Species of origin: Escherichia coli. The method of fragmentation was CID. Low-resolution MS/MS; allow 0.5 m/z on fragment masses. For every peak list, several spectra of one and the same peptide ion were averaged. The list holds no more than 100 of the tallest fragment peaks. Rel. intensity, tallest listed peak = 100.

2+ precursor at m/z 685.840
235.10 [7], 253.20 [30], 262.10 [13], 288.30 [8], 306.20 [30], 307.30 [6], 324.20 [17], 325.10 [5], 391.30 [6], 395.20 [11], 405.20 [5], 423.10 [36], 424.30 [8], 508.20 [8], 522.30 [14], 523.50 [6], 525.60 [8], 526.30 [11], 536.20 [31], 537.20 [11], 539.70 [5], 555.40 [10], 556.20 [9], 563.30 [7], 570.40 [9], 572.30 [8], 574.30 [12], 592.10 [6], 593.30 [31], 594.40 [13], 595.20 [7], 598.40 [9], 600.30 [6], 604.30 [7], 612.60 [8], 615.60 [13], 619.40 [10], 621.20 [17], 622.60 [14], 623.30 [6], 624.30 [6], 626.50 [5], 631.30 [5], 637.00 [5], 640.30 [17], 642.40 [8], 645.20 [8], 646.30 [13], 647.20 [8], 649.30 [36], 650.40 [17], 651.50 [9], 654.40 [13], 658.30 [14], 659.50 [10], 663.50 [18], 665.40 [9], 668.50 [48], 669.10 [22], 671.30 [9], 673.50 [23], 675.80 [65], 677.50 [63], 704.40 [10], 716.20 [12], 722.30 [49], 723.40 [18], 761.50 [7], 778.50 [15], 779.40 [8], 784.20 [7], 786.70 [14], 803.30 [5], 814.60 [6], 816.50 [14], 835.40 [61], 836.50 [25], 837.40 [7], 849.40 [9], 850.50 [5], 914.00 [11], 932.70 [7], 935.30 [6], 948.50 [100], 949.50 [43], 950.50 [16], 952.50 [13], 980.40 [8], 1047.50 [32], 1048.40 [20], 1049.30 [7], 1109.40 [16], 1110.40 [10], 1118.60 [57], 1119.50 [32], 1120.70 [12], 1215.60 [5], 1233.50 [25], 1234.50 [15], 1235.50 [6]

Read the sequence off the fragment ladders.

Charge 2+ and m/z 685.840 put the neutral mass of the precursor at 1369.665 Da.

y ions in order from the C-terminus, measured from water plus a proton (19.018):
y2 262.10: +243.08 = maybe D + K/Q, or E + N, or G + W, or R + S; order not shown
y3 391.30: +129.20 = E
y4 522.30: +131.00 = M
y5 593.30: +71.00 = A
y6 722.30: +129.00 = E
y7 835.40: +113.10 = L/I
y8 948.50: +113.10 = L/I
y9 1047.50: +99.00 = V
y10 1118.60: +71.10 = A
y11 1233.50: +114.90 = D
Final y -> MH+: 137.17 = H

Stepping through the b ions from the N-terminus, beginning from a proton (1.007):
b2 253.20: +252.19 = maybe D + H; order not shown
b3 324.20: +71.00 = A
b4 423.10: +98.90 = V
b5 536.20: +113.10 = L/I
b6 649.30: +113.10 = L/I
b7 778.50: +129.20 = E
b8 849.40: +70.90 = A
b9 980.40: +131.00 = M
b10 1109.40: +129.00 = E
From the last b ion to the whole peptide (MH+ - H2O): 243.26 = maybe D + K/Q, or E + N, or G + W, or R + S; order not shown

Reading, N- to C-terminus: HDAVLLEAME<gap 243.08> (unresolved stretches are given as masses). I and L are not distinguished.

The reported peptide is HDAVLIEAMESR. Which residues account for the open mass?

- SR: calculated 243.133, observed 243.08
The peptide's calculated mass is 1369.666 Da.

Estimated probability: 99%
Annotation:
235.10 → b2-H2O
253.20 → b2
262.10 → y2
306.20 → b3-H2O
324.20 → b3
391.30 → y3
395.20 → a4
405.20 → b4-H2O
423.10 → b4
424.30 → b4 isotope
508.20 → a5
522.30 → y4
536.20 → b5
537.20 → b5 isotope
593.30 → y5
594.40 → y5 isotope
631.30 → b6-H2O
649.30 → b6
650.40 → b6 isotope
722.30 → y6
723.40 → y6 isotope
778.50 → b7
779.40 → b7 isotope
835.40 → y7
836.50 → y7 isotope
849.40 → b8
850.50 → b8 isotope
948.50 → y8
949.50 → y8 isotope
980.40 → b9
1047.50 → y9
1048.40 → y9 isotope
1109.40 → b10
1110.40 → b10 isotope
1118.60 → y10
1119.50 → y10 isotope
1215.60 → y11-H2O
1233.50 → y11
1234.50 → y11 isotope